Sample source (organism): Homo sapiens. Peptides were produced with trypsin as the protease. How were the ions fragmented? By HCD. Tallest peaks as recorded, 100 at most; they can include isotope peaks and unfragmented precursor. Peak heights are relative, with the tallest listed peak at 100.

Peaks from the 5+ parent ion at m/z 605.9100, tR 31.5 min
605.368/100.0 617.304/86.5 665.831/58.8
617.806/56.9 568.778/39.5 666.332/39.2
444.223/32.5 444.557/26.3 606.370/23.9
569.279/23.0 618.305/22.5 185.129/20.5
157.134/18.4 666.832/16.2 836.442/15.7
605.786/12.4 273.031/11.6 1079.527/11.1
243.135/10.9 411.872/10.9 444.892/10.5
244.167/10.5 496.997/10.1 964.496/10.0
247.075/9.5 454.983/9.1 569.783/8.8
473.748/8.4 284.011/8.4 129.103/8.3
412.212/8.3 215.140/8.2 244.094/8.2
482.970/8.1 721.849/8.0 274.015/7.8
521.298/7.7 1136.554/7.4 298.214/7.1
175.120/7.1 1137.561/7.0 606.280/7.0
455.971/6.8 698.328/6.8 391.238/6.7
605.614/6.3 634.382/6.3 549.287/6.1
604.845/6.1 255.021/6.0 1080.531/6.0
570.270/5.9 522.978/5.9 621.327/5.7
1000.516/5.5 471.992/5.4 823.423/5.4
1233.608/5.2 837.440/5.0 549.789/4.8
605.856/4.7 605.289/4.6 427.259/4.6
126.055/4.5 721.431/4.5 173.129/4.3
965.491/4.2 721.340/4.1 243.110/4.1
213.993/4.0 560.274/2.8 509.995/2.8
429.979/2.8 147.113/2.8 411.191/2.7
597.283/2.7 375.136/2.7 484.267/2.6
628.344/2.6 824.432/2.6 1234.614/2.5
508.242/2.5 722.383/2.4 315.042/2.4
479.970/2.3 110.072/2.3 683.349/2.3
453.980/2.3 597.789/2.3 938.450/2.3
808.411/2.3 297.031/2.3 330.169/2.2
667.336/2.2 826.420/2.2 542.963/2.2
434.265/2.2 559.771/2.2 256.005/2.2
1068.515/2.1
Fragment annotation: 175.120 y1 +R, 484.267 y4 +ATH, 621.327 y5 +H, 722.383 y6 +T, 823.423 y7 +T, 412.212 y7++, 938.450 y8 +D, 1136.554 y10 +PT, 568.778 y10++, 1233.608 y11 +P, 617.304 y11++, 411.872 y11+++, 665.831 y12++ +P, 444.223 y12+++, 185.129 b2 +AL, 298.214 b3 +I, 427.259 b4 +E, 559.771 y10-H2O++, 560.274 y10-NH3++, 721.340 y13-NH3++, 157.134 a2, 215.140 IE-CO internal, 243.135 IE internal, 244.094 N[+0.9840]Q internal, 330.169 IES internal, 411.191 PPTD internal, 508.242 PPPTD internal, 110.072 imm H, 444.557 y12+++ iso1, 444.892 y12+++ iso2, 569.279 y10++ iso1, 569.783 y10++ iso2, 617.806 y11++ iso1, 618.305 y11++ iso2, 666.332 y12++ iso1, 666.832 y12++ iso2, 667.336 y12++ iso3, 824.432 y7 iso1, 1137.561 y10 iso1, 1234.614 y11 iso1
Call: ALIESLN[+0.9840]QKPQTAGDQPPPTDTTHATHR (40%) / ALIESLNQ[+0.9840]KPQTAGDQPPPTDTTHATHR (20%) / ALIESLNQKPQ[+0.9840]TAGDQPPPTDTTHATHR (15%) / ALIESLNQKPQTAGDQPPPTDTTHATHR picked at isotope +1 (15%)
Protein: DnaJ homolog subfamily B member 12 (DNAJB12, Q9NXW2)
Location: 45-72
Organism: Homo sapiens
Observed mass: 3024.514 Da